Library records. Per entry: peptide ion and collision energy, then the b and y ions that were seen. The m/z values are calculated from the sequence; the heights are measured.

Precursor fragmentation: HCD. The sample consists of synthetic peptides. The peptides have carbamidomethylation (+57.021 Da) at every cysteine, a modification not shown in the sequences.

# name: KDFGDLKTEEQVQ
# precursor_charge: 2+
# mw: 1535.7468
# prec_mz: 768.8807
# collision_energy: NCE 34
147.076   73.8 = y1
244.129   76.2 = b2
246.145   21.4 = y2
391.198   33.3 = b3
448.219   11.9 = b4
517.761   14.3 = b9²⁺
563.246   88.1 = b5
582.283   31.0 = b10²⁺
646.312   71.5 = b11²⁺
676.330   100.0 = b6
695.846   23.8 = b12²⁺
804.425   45.2 = b7
861.431   11.9 = y7
905.473   9.5 = b8
974.515   7.1 = y8
1034.515   23.8 = b9
1089.542   4.8 = y9
1146.564   11.9 = y10
1163.558   33.3 = b10
1291.616   16.7 = b11

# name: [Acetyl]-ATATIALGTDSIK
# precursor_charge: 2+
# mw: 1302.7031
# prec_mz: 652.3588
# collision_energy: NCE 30
147.113   22.0 = y1
215.103   20.0 = b2
260.197   8.0 = y2
286.140   31.0 = b3
347.229   11.0 = y3
387.187   36.0 = b4
462.256   9.0 = y4
500.271   22.0 = b5
563.304   14.0 = y5
571.309   39.0 = b6
620.325   92.0 = y6
684.393   3.0 = b7
733.409   49.0 = y7
804.446   100.0 = y8
917.530   40.0 = y9
1018.578   35.0 = y10
1089.615   5.0 = y11

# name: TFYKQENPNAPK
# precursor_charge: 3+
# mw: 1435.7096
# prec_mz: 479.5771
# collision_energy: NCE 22
244.166   3.0 = y2
249.123   15.0 = b2
263.653   7.0 = y5²⁺
456.217   3.0 = b7²⁺
513.272   6.0 = y9²⁺
526.298   15.0 = y5
594.804   100.0 = y10²⁺
640.341   2.0 = y6
668.340   13.0 = b5
769.384   1.0 = y7
797.383   2.0 = b6
897.442   3.0 = y8
911.426   2.0 = b7

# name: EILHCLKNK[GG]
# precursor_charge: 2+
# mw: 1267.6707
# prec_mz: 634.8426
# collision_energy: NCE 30
243.134   49.0 = b2
261.156   53.0 = y1
356.218   7.0 = b3
375.199   39.0 = y2
457.237   100.0 = y6²⁺
493.277   16.0 = b4
503.294   27.0 = y3
504.768   8.0 = b8²⁺
513.779   50.0 = y7²⁺
570.321   8.0 = y8²⁺
616.378   29.0 = y4
653.308   21.0 = b5
766.392   17.0 = b6
776.408   78.0 = y5
894.487   11.0 = b7
913.467   63.0 = y6
1008.530   19.0 = b8
1026.551   34.0 = y7

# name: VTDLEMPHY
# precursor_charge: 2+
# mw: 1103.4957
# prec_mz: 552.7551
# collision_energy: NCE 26
182.081   55.0 = y1
201.123   45.0 = b2
316.150   20.0 = b3
319.140   13.0 = y2
416.193   43.0 = y3
429.234   5.0 = b4
503.221   10.0 = y8²⁺
547.233   22.0 = y4
558.277   3.0 = b5
676.276   31.0 = y5
789.360   22.0 = y6
904.387   100.0 = y7
1005.435   42.0 = y8

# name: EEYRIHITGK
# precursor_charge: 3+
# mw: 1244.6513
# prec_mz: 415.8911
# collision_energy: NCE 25
147.113   25.0 = y1
204.134   21.0 = y2
209.637   3.0 = y4²⁺
259.092   11.0 = b2
278.166   17.0 = y5²⁺
305.182   54.0 = y3
334.708   4.0 = y6²⁺
412.759   13.0 = y7²⁺
414.704   20.0 = b6²⁺
418.266   65.0 = y4
471.246   9.0 = b7²⁺
494.290   100.0 = y8²⁺
521.769   6.0 = b8²⁺
550.280   50.0 = b9²⁺
555.325   13.0 = y5
558.812   30.0 = y9²⁺
578.257   5.0 = b4
668.409   2.0 = y6
691.341   8.0 = b5
828.400   13.0 = b6
941.484   2.0 = b7

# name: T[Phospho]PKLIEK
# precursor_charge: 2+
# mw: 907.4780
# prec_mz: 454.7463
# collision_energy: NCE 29
147.113   55.0 = y1
276.155   19.0 = y2
315.713   3.0 = y5²⁺
364.239   100.0 = y6²⁺
389.239   9.0 = y3
502.324   38.0 = y4
630.419   21.0 = y5
633.337   3.0 = b5
727.471   54.0 = y6
762.380   5.0 = b6

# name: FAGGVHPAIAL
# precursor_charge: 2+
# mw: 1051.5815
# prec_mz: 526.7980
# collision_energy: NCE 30
132.102   78.0 = y1
203.139   76.0 = y2
219.113   75.0 = b2
276.134   5.0 = b3
316.223   4.0 = y3
333.156   4.0 = b4
333.672   2.0 = b7²⁺
369.190   32.0 = b8²⁺
425.732   13.0 = b9²⁺
432.224   2.0 = b5
461.251   5.0 = b10²⁺
484.313   27.0 = y5
569.283   36.0 = b6
621.372   7.0 = y6
666.336   3.0 = b7
720.440   2.0 = y7
737.373   34.0 = b8
777.462   5.0 = y8
834.483   100.0 = y9
850.457   73.0 = b9
905.520   42.0 = y10
921.494   49.0 = b10

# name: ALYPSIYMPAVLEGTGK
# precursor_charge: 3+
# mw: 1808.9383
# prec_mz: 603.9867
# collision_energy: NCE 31
147.113   12.2 = y1
185.128   53.1 = b2
204.134   6.1 = y2
302.669   6.1 = y6²⁺
305.182   2.0 = y3
348.192   20.4 = b3
362.203   12.2 = y4
436.248   16.3 = y9²⁺
491.246   14.3 = y5
501.768   2.0 = y10²⁺
532.277   12.2 = b5
604.330   100.0 = y6
645.361   32.6 = b6
703.398   8.2 = y7
774.436   6.1 = y8
808.424   32.6 = b7
871.488   30.6 = y9
939.464   12.2 = b8
1107.554   6.1 = b10

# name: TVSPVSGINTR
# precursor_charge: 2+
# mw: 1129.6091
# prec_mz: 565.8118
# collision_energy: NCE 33
175.119   9.0 = y1
201.123   37.0 = b2
288.155   10.0 = b3
373.711   1.0 = y7²⁺
385.208   1.0 = b4
390.210   5.0 = y3
422.238   38.0 = y8²⁺
465.754   15.0 = y9²⁺
503.294   5.0 = y4
560.315   25.0 = y5
647.347   100.0 = y6
746.416   37.0 = y7
843.468   63.0 = y8
930.500   81.0 = y9

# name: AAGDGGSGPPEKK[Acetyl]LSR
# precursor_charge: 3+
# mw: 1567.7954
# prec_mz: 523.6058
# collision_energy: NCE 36
143.081   53.0 = b2
175.119   8.0 = y1
200.103   9.0 = b3
262.151   11.0 = y2
315.130   4.0 = b4
337.221   2.0 = y5²⁺
375.235   14.0 = y3
450.269   21.0 = y7²⁺
498.795   93.0 = y8²⁺
527.306   56.0 = y9²⁺
545.341   20.0 = y4
570.822   34.0 = y10²⁺
599.333   28.0 = y11²⁺
627.844   95.0 = y12²⁺
673.436   21.0 = y5
685.357   30.0 = y13²⁺
713.868   100.0 = y14²⁺
749.386   18.0 = y15²⁺
802.478   12.0 = y6
899.531   69.0 = y7
996.584   40.0 = y8
1053.605   23.0 = y9
1140.637   7.0 = y10
1197.659   2.0 = y11
1254.680   2.0 = y12

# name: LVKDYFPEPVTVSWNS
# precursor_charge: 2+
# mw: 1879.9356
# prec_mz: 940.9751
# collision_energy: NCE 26
213.160   6.0 = b2
220.093   56.0 = y2
341.255   3.0 = b3
406.172   27.0 = y3
456.282   11.0 = b4
493.204   33.0 = y4
545.284   2.0 = b9²⁺
592.273   9.0 = y5
594.819   2.0 = b10²⁺
619.345   27.0 = b5
645.342   6.0 = b11²⁺
693.320   24.0 = y6
694.877   3.0 = b12²⁺
766.413   100.0 = b6
792.389   2.0 = y7
831.432   4.0 = b14²⁺
834.899   2.0 = y14²⁺
863.466   6.0 = b7
884.433   2.0 = y15²⁺
888.454   10.0 = b15²⁺
889.441   54.0 = y8
992.509   58.0 = b8
1018.484   4.0 = y9
1089.562   1.0 = b9
1115.537   64.0 = y10
1188.630   36.0 = b10
1262.605   14.0 = y11
1289.678   14.0 = b11
1388.746   37.0 = b12
1475.778   16.0 = b13
1661.857   7.0 = b14
1668.790   4.0 = y14

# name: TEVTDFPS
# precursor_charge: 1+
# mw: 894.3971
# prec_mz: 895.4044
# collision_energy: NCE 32
203.103   100.0 = y2
231.098   97.0 = b2
330.166   44.0 = b3
350.171   22.0 = y3
431.214   11.0 = b4
546.241   35.0 = b5
665.314   10.0 = y6
693.309   11.0 = b6